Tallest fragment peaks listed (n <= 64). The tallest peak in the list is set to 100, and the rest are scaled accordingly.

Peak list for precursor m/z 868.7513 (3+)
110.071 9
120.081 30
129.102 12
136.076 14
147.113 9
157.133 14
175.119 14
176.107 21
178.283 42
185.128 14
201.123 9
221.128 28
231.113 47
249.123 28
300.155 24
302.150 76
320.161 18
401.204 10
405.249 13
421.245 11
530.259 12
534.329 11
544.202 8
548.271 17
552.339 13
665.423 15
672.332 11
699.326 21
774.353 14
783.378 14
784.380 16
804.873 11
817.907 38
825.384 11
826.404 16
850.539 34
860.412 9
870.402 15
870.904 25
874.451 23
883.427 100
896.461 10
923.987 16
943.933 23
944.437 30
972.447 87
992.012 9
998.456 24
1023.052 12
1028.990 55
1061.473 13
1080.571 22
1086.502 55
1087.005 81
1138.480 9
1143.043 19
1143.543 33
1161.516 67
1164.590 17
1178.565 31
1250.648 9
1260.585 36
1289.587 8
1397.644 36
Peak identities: 883.427 (y9), 972.447 (y19++), 1087.005 (y21++ M+1), 302.150 (b3-H2O), 1161.516 (y11), 1028.990 (y20++), 1086.502 (y21++), 231.113 (b2-H2O), 1260.585 (y12), 1397.644 (y13), 1143.543 (y22++ M+1), 1178.565 (y23++), 944.437 (y18++ M+1), 120.081 (immonium F), 249.123 (b2), 221.128 (a2), 870.904 (y17++ M+1), 300.155 (internal ALD), 998.456 (y10), 943.933 (y18++), 699.326 (y13++), 1143.043 (y22++), 320.161 (b3), 548.271 (b5), 826.404 (y8), 784.380 (y15++), 870.402 (y17++), 136.076 (immonium Y), 175.119 (y1), 185.128 (internal AL), 157.133 (internal AL-CO), 530.259 (b5-H2O), 672.332 (y6), 401.204 (internal TALD), 110.071 (immonium H)
Top candidate: FTALDLGFGDAVHVYDGPGPPESSR
Chance of being right: 99%
PTMs: none | Formula: C117H170N30O38 | Theoretical neutral mass: 2603.2292 Da | Explained intensity: 72% | Bond coverage: 16 of 24 | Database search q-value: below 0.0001 | Protein: Low-density lipoprotein receptor-related protein 10 (LRP10, Q7Z4F1) | Residues: 236-260

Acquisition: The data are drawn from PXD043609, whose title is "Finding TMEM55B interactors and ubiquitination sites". The sample was taken from Homo sapiens. Digestion of the proteins employed trypsin. Peptides were fragmented with HCD and the spectra were recorded on Orbitrap Fusion Lumos.